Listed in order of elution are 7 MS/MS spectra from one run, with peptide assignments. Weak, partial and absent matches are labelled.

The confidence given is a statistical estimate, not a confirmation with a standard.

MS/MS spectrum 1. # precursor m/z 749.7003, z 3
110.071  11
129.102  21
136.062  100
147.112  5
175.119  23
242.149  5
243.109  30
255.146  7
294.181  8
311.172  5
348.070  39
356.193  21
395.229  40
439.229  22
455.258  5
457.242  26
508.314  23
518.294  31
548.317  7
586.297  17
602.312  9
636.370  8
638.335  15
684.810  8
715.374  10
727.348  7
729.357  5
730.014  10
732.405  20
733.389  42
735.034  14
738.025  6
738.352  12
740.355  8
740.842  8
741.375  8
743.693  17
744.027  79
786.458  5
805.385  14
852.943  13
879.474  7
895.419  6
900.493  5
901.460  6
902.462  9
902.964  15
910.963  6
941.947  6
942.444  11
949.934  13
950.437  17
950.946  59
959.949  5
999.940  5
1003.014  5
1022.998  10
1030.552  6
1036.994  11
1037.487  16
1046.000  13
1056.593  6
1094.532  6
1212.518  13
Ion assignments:
175.119,y1
638.335,y6
879.474,y8
518.294,y9^2
1046.000,y19^2
895.419,b8
1212.518,b11
684.810,b12^2
805.385,b14^2
950.946,b17^2
1036.994,b19^2
602.312,y11-18^2
1037.487,y19-17^2
941.947,b17-18^2
942.444,b17-17^2
743.693,parent-18^3
744.027,parent-17^3
110.071,immonium H
Interpretation: RGGVC(pam)STYMADRLQPGHTAR
Match probability: 35%

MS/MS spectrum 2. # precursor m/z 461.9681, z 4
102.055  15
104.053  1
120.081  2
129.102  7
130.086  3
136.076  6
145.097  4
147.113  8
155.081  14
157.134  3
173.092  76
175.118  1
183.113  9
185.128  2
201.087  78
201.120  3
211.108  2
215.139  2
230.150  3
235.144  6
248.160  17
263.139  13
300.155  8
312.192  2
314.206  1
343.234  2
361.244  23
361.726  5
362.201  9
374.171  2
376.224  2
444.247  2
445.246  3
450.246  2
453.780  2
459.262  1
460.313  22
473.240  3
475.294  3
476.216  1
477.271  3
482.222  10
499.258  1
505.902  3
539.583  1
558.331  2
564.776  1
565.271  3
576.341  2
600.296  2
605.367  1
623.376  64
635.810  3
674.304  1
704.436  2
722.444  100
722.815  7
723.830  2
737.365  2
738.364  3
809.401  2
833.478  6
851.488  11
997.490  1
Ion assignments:
175.118,y1
450.246,y4
565.271,y5
674.304,y10^2
482.222,y11^3
505.902,y12^3
539.583,y13^3
211.108,b2-18
102.055,a1
201.120,a2
120.081,immonium F
Interpretation: EVTAPC(pam)RHWEDGAFR
Match probability: 35%

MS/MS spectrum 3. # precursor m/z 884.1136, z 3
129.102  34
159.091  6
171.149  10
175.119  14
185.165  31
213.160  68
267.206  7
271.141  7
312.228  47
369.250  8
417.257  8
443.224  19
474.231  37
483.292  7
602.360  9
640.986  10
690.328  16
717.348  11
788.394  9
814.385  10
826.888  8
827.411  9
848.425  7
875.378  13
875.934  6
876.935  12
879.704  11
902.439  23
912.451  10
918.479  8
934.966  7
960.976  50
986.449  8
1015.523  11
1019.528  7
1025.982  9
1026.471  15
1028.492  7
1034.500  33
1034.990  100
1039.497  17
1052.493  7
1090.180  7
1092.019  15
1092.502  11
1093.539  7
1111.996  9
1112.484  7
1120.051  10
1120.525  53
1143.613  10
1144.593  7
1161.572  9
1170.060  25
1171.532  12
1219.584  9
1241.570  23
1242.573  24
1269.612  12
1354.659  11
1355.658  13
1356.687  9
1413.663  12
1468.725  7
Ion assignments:
175.119,y1
474.231,y4
717.348,y7
788.394,y8
902.439,y9
1039.497,y10
1241.570,y12
1354.659,y13
827.411,y16^2
934.966,y18^2
986.449,y19^2
1034.990,y20^2
1092.019,y21^2
1120.525,y22^2
1170.060,y23^2
1219.584,y24^2
213.160,b2
312.228,b3
1025.982,y20-18^2
1026.471,y20-17^2
1111.996,y22-17^2
185.165,a2
271.141,internal VGN
369.250,internal LVVG
1242.573,y12 M+1
1355.658,y13 M+1
Interpretation: VLVVGNPCNTN(deam)ALIAMHNASGVPSDR
Match probability: 50%
Other contenders: VLVVGNPCN(deam)TNALIAMHNASGVPSDR (5%)
Too few site-determining ions to place the modification firmly.

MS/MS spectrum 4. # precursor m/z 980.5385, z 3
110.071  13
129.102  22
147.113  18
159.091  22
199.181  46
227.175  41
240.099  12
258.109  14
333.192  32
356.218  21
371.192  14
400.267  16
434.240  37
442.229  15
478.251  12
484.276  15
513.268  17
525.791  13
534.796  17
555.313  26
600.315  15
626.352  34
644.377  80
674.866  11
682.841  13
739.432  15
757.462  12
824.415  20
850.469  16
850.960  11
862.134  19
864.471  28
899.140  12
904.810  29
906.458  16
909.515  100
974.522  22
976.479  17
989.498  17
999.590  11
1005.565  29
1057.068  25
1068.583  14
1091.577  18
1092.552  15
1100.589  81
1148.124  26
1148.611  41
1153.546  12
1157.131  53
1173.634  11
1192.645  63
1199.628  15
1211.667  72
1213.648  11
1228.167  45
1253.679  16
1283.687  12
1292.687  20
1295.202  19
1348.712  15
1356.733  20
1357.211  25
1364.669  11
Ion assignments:
147.113,y1
333.192,y2
434.240,y3
644.377,y5
757.462,y6
999.590,y8
1211.667,y10
1348.712,y11
674.866,y11^2
1005.565,y17^2
1057.068,y18^2
1100.589,y19^2
1157.131,y20^2
1192.645,y21^2
1228.167,y22^2
904.810,y24^3
227.175,b2
356.218,b3
484.276,b4
555.313,b5
626.352,b6
739.432,b7
1253.679,b12
864.471,b16^2
1091.577,b20^2
1148.124,b21^2
129.102,y1-18
1148.611,y20-17^2
1283.687,y23-17^2
1295.202,b24-17^2
199.181,a2
974.522,parent-17^3
240.099,internal EQ-18
258.109,internal EQ
371.192,internal LEQ
442.229,internal LEQA
110.071,immonium H
159.091,immonium W
Interpretation: LLEQAALSCPVKHSLHPDIEIPITWK at M+1
Match probability: 99%
Modified residues: none | Theoretical neutral mass: 2937.5786 Da | Bonds covered: 17 of 25 | Order not fixed by the main ion series: P10-K12, H13-L15, P17-D18, I19-E20, P22-I23

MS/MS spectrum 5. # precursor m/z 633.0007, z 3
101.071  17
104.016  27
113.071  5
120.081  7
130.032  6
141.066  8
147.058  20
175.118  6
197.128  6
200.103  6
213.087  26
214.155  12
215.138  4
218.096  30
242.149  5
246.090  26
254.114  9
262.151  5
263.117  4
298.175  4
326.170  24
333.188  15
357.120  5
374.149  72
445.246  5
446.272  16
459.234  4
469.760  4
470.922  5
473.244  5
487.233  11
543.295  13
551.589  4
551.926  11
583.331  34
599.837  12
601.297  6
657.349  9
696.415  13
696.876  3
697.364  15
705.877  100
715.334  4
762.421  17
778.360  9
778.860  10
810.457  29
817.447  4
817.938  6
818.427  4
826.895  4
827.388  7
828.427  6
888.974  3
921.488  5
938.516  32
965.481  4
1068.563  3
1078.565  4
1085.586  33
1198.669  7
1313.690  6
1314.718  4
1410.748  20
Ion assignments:
175.118,y1
262.151,y2
333.188,y3
446.272,y4
583.331,y5
696.415,y6
810.457,y7
938.516,y8
469.760,y8^2
1085.586,y9
543.295,y9^2
1198.669,y10
599.837,y10^2
1313.690,y11
657.349,y11^2
1410.748,y12
705.877,y12^2
762.421,y13^2
246.090,b2
374.149,b3
487.233,b4
921.488,y8-17
1068.563,y9-17
696.876,y12-18^2
697.364,y12-17^2
817.447,y14-18^2
817.938,y14-17^2
357.120,b3-17
147.058,a1
218.096,a2
200.103,internal AQ
213.087,internal PD
214.155,internal QL-28
242.149,internal QL
326.170,internal LPD
601.297,internal PDIFQ
101.071,immonium Q
120.081,immonium F
Interpretation: C(pam)AQLPDIFQNIHLASR
Match probability: 70%

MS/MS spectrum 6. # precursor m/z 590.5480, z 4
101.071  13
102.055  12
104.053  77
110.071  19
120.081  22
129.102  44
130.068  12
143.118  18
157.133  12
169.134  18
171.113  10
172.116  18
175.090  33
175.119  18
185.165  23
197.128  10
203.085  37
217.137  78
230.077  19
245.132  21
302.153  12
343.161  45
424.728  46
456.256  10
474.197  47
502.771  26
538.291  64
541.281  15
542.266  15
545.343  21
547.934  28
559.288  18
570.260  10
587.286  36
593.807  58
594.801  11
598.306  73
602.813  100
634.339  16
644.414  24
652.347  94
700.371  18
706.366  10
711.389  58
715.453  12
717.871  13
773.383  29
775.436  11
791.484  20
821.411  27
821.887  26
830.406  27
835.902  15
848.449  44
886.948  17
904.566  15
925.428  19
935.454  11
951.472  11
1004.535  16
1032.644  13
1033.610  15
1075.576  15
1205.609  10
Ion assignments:
175.119,y1
541.281,y4
598.306,y5
711.389,y6
848.449,y7
424.728,y7^2
1004.535,y9
502.771,y9^2
1075.576,y10
538.291,y10^2
602.813,y11^2
652.347,y12^2
717.871,y13^2
773.383,y14^2
830.406,y15^2
886.948,y16^2
245.132,b2
474.197,b4
587.286,b5
700.371,b6
593.807,y11-18^2
821.887,y15-17^2
570.260,b5-17
217.137,a2
559.288,a5
143.118,internal LG-28
171.113,internal LG
230.077,internal ND
343.161,internal IND
101.071,immonium Q
102.055,immonium E
104.053,immonium M
110.071,immonium H
Interpretation: MINDLINQ(-nh3)MVEAGVHLGHQTR
Match probability: 55%
Other contenders: MINDLIN(-nh3)QMVEAGVHLGHQTR (20%)
Too few site-determining ions to place the modification firmly.

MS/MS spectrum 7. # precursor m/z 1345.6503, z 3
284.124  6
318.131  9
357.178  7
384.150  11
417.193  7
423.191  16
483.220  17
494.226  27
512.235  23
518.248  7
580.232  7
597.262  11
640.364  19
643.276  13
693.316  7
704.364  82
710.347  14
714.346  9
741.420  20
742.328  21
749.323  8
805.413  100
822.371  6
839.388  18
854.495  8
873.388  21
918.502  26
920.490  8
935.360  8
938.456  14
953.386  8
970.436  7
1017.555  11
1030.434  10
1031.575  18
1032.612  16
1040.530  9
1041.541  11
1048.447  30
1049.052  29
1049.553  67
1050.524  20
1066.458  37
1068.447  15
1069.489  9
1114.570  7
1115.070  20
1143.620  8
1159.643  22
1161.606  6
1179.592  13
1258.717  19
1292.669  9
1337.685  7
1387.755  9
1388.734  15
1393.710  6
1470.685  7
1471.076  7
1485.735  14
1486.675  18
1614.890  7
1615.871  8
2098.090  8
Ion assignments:
423.191,y3
494.226,y4
704.364,y6
805.413,y7
918.502,y8
1031.575,y9
1159.643,y10
1258.717,y11
1387.755,y12
1614.890,y14
1049.052,y19^2
1114.570,y20^2
318.131,b3
417.193,b4
518.248,b5
749.323,b7
953.386,b9
1066.458,b10
640.364,y6-64
741.420,y7-64
854.495,y8-64
1040.530,y19-17^2
935.360,b9-18
1048.447,b10-18
284.124,internal PEG
357.178,internal NLE
384.150,internal PGDN
483.220,internal PGDNV
512.235,internal PEGVE
597.262,internal PGDNVN
643.276,internal PEGVEM
1049.553,y19^2 M+1
1115.070,y20^2 M+1
Interpretation: TTDVTGC(pam)CTLPEGVEMVMPGDNVNLEVQLITPIAM(ox)EK
Match probability: 70%

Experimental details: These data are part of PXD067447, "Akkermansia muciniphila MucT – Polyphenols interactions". The biological source of the sample is Akkermansia muciniphila ATCC BAA-835. Enzyme used for proteolysis: trypsin. The mass spectrometer used was Orbitrap Exploris 480, with HCD as the fragmentation method.